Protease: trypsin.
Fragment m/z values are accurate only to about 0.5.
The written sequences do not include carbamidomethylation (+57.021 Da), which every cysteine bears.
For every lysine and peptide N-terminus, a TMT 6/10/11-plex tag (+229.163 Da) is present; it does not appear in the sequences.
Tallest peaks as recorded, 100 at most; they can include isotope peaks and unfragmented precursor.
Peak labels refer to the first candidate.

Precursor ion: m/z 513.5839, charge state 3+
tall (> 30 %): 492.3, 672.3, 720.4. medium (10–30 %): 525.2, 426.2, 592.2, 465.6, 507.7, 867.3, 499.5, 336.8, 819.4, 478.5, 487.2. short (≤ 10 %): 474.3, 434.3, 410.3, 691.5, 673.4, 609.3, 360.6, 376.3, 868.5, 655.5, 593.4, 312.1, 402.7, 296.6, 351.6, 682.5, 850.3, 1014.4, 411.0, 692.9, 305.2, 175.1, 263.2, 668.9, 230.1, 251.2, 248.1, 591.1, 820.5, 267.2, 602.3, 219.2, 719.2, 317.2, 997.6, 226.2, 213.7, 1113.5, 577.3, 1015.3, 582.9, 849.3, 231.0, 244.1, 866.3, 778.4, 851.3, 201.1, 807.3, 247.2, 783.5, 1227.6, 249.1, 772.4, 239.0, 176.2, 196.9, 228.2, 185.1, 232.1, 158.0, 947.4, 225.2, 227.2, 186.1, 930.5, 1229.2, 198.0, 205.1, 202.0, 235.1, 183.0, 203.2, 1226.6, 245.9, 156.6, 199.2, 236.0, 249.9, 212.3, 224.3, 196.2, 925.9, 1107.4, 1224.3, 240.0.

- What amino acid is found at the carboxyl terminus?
  Residue: arginine (R).

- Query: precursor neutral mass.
  1537.730 Da, obtained as 3 × (m/z − 1.00728).

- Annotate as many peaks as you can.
  175.1 y1+ +R
312.1 y2+ +H
426.2 y3+ +N
525.2 y4+ +V
263.2 y4++
672.3 y5+ +F
336.8 y5++
819.4 y6+ +F
410.3 y6++
474.3 y7++ +Q
592.2 b3+ +SCD
296.6 b3++
720.4 b4+ +Q
360.6 b4++
867.3 b5+ +F
434.3 b5++
1014.4 b6+ +F
850.3 b5-NH3+
465.6 y7-NH3++ or y7-H2O++
593.4 b3+ 13C
673.4 y5+ 13C
820.5 y6+ 13C
851.3 b5-NH3+ 13C
868.5 b5+ 13C
1015.3 b6+ 13C

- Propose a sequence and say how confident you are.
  {"SCDQFFVNHR": "firm, 99%"}